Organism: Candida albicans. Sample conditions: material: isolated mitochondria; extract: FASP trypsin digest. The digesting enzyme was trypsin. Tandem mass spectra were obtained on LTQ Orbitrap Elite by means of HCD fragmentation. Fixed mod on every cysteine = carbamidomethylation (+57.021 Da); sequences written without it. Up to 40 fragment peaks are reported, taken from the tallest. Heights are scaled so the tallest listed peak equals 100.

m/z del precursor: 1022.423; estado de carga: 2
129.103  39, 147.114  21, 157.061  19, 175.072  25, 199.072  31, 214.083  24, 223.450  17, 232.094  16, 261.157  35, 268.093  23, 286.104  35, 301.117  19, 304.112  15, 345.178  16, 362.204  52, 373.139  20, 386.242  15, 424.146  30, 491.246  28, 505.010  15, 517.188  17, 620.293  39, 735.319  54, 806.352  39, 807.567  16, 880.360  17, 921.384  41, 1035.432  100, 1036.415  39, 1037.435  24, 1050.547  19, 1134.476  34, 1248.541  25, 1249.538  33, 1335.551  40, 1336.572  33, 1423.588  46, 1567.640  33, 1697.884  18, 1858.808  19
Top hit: ESSSSGSSSNVNDADEETNK (confident)
Theoretical neutral mass: 2042.8148 Da | Backbone bonds with an ion: 13 of 19 | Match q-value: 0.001 | Observed mass: 2042.831 Da
Peak annotations: 129.10: y1-H2O | 147.11: y1 | 157.06: int SS-H2O | 175.07: int SS | 199.07: b2-H2O | 214.08: int SSG-H2O | 232.09: int SSG | 261.16: y2 | 286.10: b3-H2O | 301.12: int NDA | 304.11: b3 | 345.18: y3-NH3 | 362.20: y3 | 373.14: b4-H2O | 491.25: y4 | 517.19: b6-H2O | 620.29: y5 | 735.32: y6 | 806.35: y7 | 921.38: y8 | 1035.43: y9 | 1134.48: y10 | 1248.54: y11 | 1249.54: y11 isotope | 1335.55: y12